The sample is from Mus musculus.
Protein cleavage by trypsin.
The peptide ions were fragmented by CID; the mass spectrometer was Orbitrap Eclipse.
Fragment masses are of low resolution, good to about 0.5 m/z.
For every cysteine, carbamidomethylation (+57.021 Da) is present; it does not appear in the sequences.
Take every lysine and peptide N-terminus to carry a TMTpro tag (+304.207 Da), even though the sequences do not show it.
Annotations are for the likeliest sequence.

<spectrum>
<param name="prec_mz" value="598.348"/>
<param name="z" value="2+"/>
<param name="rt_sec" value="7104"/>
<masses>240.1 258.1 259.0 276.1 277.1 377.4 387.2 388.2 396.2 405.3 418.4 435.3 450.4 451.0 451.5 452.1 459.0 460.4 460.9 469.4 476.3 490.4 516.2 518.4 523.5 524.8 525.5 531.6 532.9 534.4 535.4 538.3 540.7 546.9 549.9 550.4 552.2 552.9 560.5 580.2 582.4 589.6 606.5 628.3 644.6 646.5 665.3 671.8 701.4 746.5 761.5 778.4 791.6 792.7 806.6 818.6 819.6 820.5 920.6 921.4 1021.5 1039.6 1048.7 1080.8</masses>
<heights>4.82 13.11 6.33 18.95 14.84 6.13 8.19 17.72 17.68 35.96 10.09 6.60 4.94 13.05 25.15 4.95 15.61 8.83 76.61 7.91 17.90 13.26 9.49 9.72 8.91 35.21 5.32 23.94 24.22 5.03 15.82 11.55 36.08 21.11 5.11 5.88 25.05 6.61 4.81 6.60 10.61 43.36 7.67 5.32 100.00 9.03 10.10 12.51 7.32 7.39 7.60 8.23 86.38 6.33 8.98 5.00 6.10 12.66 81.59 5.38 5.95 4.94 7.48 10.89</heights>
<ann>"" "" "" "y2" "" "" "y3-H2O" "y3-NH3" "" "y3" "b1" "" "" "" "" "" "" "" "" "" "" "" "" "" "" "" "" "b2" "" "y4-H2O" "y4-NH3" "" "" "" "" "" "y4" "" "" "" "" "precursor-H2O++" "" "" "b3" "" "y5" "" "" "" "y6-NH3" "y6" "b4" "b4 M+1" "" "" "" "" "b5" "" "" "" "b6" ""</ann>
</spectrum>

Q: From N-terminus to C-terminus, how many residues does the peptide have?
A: Length: 7 residues.

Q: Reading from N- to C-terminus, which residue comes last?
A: Glutamate (E).

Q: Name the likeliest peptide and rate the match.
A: IIIFEQE
Posterior probability: 0.99

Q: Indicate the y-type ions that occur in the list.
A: y2, y3, y4, y5 and y6.

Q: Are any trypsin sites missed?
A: None.

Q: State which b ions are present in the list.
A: b1, b2, b3, b4, b5 and b6.